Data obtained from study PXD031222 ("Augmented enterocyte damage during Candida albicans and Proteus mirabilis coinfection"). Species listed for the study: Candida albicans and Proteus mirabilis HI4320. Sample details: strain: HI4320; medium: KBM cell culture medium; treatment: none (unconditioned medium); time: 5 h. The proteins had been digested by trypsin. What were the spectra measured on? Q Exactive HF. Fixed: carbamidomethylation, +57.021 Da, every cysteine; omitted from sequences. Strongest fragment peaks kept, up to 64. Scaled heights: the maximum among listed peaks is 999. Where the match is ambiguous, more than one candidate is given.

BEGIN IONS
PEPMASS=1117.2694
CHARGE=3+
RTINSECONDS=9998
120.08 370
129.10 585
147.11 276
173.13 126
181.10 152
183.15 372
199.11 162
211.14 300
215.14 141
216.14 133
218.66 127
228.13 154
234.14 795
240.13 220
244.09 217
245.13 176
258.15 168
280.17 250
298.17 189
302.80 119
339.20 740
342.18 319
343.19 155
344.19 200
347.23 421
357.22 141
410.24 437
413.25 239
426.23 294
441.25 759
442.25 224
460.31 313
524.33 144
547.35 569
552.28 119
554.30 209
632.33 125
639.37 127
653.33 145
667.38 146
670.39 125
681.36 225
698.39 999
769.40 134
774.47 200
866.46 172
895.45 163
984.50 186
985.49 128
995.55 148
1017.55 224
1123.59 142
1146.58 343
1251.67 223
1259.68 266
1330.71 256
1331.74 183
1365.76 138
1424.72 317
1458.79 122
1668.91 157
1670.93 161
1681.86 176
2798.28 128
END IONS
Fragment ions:
147.11	y1+
234.14	y2+
347.23	y3+
460.31	y4+
547.35	y5+
774.47	y7+
1017.55	y9+
1146.58	y10+
1259.68	y11+
1330.71	y12+
1458.79	y13+
1668.91	y15+
258.15	b2+
698.39	b6+
995.55	b9+
1251.67	b12+
1681.86	b16+
129.10	y1-H2O+
216.14	y2-H2O+
984.50	y18-H2O++
240.13	b2-H2O+
681.36	b6-NH3+
670.39	a6+
181.10	PT-H2O internal
183.15	PL-CO internal
199.11	PT internal
211.14	PL internal
215.14	LT internal
228.13	VQ internal
244.09	EN internal
245.13	PF internal
280.17	VPT-H2O internal
298.17	VPT internal
339.20	PLQ internal
342.18	PPF internal
343.19	GALT internal
344.19	PFV internal
410.24	PLQA internal
426.23	PTVQ internal
441.25	PPFV internal
554.30	PTVQGA internal
120.08	immonium F
Assignment: KEPPFVPTVQGALTTDPLQALENENLSLISK, probability 99%
Elemental formula: C150H245N37O49
Monoisotopic mass: 3348.7817 Da
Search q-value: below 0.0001
Source protein: Phosphopeptide-binding protein (PMI0744, B4ET56)
Location: 149-179
Organism: Proteus mirabilis
Observed mass: 3348.786 Da
Order not shown by the fragments: K1-E2, P3-V6, P7-V9, Q10-A12, L13-D16, P17-L18, N23-E24, N25-L26